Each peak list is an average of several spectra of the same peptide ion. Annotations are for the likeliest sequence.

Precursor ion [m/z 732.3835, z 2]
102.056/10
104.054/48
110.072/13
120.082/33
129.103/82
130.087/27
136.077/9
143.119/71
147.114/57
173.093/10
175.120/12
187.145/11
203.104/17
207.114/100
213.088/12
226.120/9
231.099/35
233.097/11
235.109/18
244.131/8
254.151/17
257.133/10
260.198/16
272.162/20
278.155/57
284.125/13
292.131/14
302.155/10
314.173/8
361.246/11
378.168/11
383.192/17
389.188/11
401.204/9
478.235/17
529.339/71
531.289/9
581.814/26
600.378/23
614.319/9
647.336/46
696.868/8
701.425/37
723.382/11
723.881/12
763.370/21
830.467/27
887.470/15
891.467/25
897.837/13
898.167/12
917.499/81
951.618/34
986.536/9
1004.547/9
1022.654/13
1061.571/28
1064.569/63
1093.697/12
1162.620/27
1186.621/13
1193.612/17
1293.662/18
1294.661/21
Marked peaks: y1 (147.114), y2 (278.155), y4 (478.235), y7 (763.370), y8 (891.467), y9 (1004.547), y10 (1061.571), y10(2+) (531.289), y11 (1162.620), y11(2+) (581.814), y12 (1293.662), y12(2+) (647.336), y13(2+) (696.868), b3 (302.155), b9 (887.470), b10 (986.536), b12 (1186.621), y1-18 (129.103), y1-17 (130.087), y3-18 (389.188), a2 (143.119), prec-18(2+) (723.382), prec-17(2+) (723.881), int. TGL-18 (254.151), int. TGL (272.162), Imm-E (102.056), Imm-M (104.054), y12 13C (1294.661)
Proposed peptide: AVMTGLKDAVAEMK - high
Calculated mass: 1462.7524 Da
Share of listed intensity explained: 47%
Bonds covered: 11 of 13
Protein: Pyridoxine 5'-phosphate synthase (pdxJ, P0A794)
Residues: 222-235
Order taken from the database: D8-A9, A11-E12

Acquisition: The origin of the sample is Escherichia coli. The fragments were produced by HCD.